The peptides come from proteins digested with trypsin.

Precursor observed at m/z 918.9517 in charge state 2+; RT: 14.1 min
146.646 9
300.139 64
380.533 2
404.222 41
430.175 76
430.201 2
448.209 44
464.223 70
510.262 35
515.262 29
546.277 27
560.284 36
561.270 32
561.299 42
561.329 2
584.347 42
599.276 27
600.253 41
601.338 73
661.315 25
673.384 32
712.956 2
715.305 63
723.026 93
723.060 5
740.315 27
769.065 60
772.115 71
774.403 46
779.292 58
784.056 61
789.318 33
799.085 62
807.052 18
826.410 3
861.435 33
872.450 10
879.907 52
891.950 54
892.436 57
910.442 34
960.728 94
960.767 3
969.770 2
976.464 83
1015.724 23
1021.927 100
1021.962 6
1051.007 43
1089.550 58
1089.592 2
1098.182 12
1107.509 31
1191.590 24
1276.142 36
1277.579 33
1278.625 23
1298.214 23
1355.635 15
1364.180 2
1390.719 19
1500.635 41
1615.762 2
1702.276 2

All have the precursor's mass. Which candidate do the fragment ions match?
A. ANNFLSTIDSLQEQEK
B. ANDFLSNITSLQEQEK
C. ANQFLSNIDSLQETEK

It is A, ANNFLSTIDSLQEQEK. In terms of matched b and y ions, the counts are 9 for A, 7 for B and 1 for C.

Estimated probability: 0.99
Fragment annotation: 404.22 (y3), 430.18 (b4-NH3), 560.28 (b5), 661.32 (y5), 774.40 (y6), 826.41 (y14++), 861.44 (b8), 910.44 (precursor-NH3++), 976.46 (b9), 1089.55 (y9), 1390.72 (y12)